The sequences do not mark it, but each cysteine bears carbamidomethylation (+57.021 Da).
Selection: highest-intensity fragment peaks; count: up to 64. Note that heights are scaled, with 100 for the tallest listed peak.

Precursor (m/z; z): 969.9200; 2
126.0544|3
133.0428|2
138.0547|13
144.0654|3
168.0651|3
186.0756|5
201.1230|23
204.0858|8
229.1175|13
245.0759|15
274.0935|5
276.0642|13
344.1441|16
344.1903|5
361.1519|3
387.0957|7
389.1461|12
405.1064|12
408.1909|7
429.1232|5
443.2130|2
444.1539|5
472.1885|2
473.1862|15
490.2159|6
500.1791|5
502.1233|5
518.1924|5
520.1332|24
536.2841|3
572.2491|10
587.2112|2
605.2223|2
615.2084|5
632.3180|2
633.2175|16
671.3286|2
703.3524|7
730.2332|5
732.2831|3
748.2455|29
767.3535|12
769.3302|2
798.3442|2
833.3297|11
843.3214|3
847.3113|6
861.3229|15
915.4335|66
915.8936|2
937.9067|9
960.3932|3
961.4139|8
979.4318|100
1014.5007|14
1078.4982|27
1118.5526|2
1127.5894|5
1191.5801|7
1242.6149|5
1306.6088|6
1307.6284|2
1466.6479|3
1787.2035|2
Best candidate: DIDECDIVPDACKGGM[+15.9949]K
Assignment confidence: 0.99
PTMs: oxidation on M16
Formula: C77H127N21O31S3
Monoisotopic mass: 1937.8169 Da
Matched intensity: 84%
Source protein: EGF-containing fibulin-like extracellular matrix protein 1 (EFEMP1, Q12805)
Protein positions: 44-60
Species: Homo sapiens
Observed mass: 1937.825 Da
Order taken from the database: D1-I2, P9-D10, A11-C12, G14-K17
Ion assignments:
mz,ion
133.0428,immonium C(cam)
201.1230,a2
229.1175,b2
245.0759,internal DE
276.0642,internal CD
344.1441,b3
344.1903,y4-CH4SO
387.0957,internal DEC-H2O
389.1461,internal CDI
405.1064,internal DEC
408.1909,y4
444.1539,internal PDAC
473.1862,b4
490.2159,y9^2
518.1924,internal IDEC
520.1332,internal DECD
536.2841,y5
572.2491,internal PDACK
605.2223,a5
615.2084,b5-H2O
632.3180,y6-CH4SO
633.2175,b5
703.3524,y7-CH4SO
730.2332,b6-H2O
748.2455,b6
767.3535,y7
798.3442,y14^2
833.3297,a7
843.3214,b7-H2O
861.3229,b7
915.4335,y9-CH4SO
960.3932,b8
979.4318,y9
1014.5007,y10-CH4SO
1078.4982,y10
1127.5894,y11-CH4SO
1191.5801,y11
1242.6149,y12-CH4SO
1306.6088,y12
1466.6479,y13

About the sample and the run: Organism: Homo sapiens. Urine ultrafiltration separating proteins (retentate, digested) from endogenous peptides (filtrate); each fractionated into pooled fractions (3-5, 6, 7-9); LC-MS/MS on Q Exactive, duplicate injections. Sample details: material: urine; clinical group: healthy; extract: protein fraction (ultrafiltration retentate, digested); fraction: fraction 3-5; method: LC-MS/MS, Q Exactive. Precursor fragmentation: HCD.